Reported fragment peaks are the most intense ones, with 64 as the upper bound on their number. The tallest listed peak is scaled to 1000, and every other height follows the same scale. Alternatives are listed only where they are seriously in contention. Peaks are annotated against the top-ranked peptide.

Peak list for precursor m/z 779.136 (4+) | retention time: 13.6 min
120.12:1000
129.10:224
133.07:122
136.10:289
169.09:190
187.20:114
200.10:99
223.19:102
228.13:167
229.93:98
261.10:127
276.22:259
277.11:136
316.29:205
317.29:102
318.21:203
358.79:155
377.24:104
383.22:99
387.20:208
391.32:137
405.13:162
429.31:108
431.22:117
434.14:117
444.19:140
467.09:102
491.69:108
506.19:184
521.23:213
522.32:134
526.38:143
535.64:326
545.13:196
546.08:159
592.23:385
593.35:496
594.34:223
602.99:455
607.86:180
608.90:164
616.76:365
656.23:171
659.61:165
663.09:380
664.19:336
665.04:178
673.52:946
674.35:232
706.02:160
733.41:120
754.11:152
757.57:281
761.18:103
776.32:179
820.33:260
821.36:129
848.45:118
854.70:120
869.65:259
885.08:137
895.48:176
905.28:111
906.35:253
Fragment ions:
mz,ion
276.22,y(2)
405.13,y(3)
506.19,y(4)
593.35,y(5)
820.33,y(7)
885.08,y(15)++
318.21,b(5)++
895.48,b(7)
535.64,b(9)++
616.76,b(10)++
757.57,b(13)++
387.20,y(3)-H2O
129.10,b(2)++ or y(1)-H2O
673.52,b(11)++ or b(17)+++
120.12,imm(F)
136.10,imm(Y)
594.34,y(5) M+1
821.36,y(7) M+1
Sequence: KQQLHFISSYLPAFQNDFENLSTEEK
P(correct): 0.99
Chemical formula: C141H209N35O45 | Calculated monoisotopic mass: 3112.5142 Da | Matched intensity: 43% | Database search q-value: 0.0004 | Measured neutral mass: 3112.515 Da | Residues whose order the peaks leave open: K1-H5, F6-I7, P12-A13, F14-E19, N20-L21, E25-K26

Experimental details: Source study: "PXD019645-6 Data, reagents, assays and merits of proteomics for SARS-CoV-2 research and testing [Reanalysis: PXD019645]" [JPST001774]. Digest: trypsin. The measurements were made on Orbitrap Fusion Lumos. Fragment masses are of low resolution, good to about 0.5 m/z.